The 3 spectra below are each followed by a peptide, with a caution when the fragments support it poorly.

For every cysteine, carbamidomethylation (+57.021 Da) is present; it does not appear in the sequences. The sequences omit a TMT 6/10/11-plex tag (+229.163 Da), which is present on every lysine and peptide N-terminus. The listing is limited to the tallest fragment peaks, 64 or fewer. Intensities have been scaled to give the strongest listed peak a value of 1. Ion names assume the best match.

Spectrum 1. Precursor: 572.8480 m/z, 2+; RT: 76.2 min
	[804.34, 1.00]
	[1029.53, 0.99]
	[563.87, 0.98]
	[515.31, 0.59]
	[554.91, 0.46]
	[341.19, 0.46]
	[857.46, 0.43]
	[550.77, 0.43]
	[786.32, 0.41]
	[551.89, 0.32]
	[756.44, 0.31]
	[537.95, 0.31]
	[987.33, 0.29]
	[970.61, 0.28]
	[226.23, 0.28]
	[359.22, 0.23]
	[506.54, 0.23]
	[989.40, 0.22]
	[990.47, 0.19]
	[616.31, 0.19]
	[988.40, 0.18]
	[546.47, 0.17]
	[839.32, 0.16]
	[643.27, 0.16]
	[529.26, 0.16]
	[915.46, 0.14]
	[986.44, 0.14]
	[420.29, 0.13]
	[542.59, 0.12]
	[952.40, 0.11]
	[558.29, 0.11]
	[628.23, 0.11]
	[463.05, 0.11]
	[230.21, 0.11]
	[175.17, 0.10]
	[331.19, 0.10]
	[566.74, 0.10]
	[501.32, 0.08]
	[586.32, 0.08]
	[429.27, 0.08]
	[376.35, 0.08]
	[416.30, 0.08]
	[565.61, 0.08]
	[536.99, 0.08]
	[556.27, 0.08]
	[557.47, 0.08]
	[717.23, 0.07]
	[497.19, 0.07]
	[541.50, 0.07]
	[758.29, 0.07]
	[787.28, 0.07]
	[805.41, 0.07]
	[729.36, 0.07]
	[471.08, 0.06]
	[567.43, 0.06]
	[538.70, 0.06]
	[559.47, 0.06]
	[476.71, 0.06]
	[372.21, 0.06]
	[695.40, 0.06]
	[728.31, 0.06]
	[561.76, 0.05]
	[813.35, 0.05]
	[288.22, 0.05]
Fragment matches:
| m/z | ion |
|---|---|
| 175.17 | y1 |
| 288.22 | y2 |
| 616.31 | y6 |
| 729.36 | y7 |
| 786.32 | y8 |
| 359.22 | b1 |
| 416.30 | b2 |
| 529.26 | b3 |
| 586.32 | b4 |
| 643.27 | b5 |
| 756.44 | b6 |
| 857.46 | b7 |
| 970.61 | b8 |
| 372.21 | y3-NH3 |
| 331.19 | a1 |
| 501.32 | a3 |
| 558.29 | a4 |
| 563.87 | prec-H2O++ |
| 787.28 | y8 isotope |
Proposed peptide: EGLGGLTLR (99%)

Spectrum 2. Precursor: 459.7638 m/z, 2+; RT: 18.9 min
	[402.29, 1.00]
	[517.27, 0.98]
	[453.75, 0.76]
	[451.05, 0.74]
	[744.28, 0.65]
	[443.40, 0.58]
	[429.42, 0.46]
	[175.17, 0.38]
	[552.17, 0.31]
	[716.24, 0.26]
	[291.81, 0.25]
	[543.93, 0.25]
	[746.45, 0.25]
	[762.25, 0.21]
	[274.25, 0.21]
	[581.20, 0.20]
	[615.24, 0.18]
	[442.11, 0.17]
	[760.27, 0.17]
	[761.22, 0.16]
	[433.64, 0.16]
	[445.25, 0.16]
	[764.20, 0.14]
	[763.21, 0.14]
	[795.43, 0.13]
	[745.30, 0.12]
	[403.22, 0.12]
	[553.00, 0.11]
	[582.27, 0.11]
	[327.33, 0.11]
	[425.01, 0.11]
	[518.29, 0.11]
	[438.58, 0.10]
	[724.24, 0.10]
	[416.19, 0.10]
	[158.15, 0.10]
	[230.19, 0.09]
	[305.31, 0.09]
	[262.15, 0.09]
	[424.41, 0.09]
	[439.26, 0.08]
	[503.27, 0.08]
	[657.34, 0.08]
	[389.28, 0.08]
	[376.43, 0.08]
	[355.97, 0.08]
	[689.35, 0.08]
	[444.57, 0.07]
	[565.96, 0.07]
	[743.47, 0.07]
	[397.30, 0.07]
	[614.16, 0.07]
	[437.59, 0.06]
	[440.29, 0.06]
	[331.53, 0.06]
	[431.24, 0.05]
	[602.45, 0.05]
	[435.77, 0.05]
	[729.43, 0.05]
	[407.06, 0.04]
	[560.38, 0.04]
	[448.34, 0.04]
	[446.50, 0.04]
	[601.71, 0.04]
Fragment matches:
| m/z | ion |
|---|---|
| 175.17 | y1 |
| 262.15 | y2 |
| 416.19 | y4 |
| 517.27 | y5 |
| 402.29 | b2 |
| 503.27 | b3 |
| 657.34 | b5 |
| 744.28 | b6 |
| 158.15 | y1-NH3 |
| 451.05 | prec-H2O++ |
| 403.22 | b2 isotope |
| 518.29 | y5 isotope |
| 745.30 | b6 isotope |
Proposed peptide: ATTPGSR (65%) or something else (35%)

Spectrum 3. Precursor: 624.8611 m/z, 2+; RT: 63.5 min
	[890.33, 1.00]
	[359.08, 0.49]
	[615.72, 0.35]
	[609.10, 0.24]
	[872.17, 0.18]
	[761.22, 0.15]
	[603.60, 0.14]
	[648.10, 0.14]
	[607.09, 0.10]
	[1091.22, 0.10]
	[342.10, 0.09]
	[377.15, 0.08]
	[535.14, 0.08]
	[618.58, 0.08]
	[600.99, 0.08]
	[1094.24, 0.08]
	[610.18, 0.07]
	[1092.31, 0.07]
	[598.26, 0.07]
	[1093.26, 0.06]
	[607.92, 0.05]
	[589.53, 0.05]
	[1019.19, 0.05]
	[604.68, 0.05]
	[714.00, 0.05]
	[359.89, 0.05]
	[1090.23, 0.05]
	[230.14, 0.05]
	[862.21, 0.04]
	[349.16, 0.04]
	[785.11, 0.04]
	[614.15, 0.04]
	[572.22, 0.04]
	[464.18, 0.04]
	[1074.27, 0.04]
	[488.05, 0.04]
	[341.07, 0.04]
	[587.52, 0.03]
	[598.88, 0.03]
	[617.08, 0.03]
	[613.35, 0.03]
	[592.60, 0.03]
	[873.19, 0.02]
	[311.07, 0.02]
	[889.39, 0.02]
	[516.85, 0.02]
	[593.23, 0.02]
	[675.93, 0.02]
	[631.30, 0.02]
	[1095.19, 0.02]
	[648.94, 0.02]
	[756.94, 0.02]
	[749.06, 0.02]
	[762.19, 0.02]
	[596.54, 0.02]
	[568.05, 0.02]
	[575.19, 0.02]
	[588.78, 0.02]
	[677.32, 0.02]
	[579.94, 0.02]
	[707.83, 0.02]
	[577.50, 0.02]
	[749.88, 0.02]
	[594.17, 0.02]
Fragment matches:
| m/z | ion |
|---|---|
| 359.08 | y3 |
| 488.05 | y4 |
| 600.99 | y5 |
| 785.11 | y7 |
| 872.17 | y8 |
| 377.15 | b1 |
| 464.18 | b2 |
| 535.14 | b3 |
| 648.10 | b4 |
| 761.22 | b5 |
| 890.33 | b6 |
| 1074.27 | b8 |
| 341.07 | y3-H2O |
| 342.10 | y3-NH3 |
| 615.72 | prec-H2O++ |
| 359.89 | y3 isotope |
| 648.94 | b4 isotope |
| 762.19 | b5 isotope |
| 873.19 | y8 isotope |
Proposed peptide: FSALLEPSR (99%)

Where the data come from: The origin of the sample is Mus musculus. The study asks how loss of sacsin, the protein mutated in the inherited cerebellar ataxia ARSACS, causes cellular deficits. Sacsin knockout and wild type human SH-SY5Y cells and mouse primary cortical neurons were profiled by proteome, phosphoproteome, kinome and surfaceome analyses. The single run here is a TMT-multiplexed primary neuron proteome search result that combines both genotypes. Enzyme used for proteolysis: trypsin. The fragments were produced by CID. Fragment tolerance: 0.5 m/z.